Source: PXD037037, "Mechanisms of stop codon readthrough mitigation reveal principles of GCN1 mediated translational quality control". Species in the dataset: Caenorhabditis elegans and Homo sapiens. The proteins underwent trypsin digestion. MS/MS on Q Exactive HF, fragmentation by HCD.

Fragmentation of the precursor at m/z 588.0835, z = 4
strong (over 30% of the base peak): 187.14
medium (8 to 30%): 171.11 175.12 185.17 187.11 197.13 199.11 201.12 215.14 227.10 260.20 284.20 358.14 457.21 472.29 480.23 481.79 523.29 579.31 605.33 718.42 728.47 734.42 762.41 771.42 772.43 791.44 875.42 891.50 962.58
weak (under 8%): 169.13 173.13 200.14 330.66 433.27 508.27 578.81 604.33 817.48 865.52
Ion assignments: 187.14 is a2; 197.13 is b2-H2O; 215.14 is b2; 260.20 is y2; 433.27 is y7 2+; 481.79 is y8 2+; 728.47 is y6; 865.52 is y7; 962.58 is y8
Matches:
1. TIAGHGTVHLGEITPHNILQLK - tentative
Observed mass: 2348.305 Da